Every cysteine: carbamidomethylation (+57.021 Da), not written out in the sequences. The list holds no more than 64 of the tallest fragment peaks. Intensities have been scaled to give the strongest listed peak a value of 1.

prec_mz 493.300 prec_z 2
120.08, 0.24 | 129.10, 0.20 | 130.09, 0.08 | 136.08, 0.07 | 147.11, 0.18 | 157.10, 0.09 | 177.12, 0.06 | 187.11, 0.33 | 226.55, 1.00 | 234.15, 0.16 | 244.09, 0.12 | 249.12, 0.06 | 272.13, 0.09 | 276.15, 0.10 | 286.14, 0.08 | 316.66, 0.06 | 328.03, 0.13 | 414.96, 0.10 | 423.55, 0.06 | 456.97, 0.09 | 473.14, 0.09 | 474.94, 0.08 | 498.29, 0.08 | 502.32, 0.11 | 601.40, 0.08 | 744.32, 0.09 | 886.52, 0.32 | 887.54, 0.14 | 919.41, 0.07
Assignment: VGDLVLLEK (prob. 0.99)
Elemental formula: C45H80N10O14; Explained intensity: 31%; Bonds covered: 7 of 8; Observed mass: 984.585 Da
Assignments:
- 129.10: a(2)
- 130.09: y(1)-NH3
- 147.11: y(1)
- 157.10: b(2)
- 272.13: b(3)
- 276.15: y(2)
- 286.14: int GDL
- 502.32: y(4)
- 601.40: y(5)
- 886.52: y(8)

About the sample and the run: The sample material stems from Fomitopsis pinicola. Digestion protease: trypsin. MS/MS acquired on Orbitrap Exploris 480.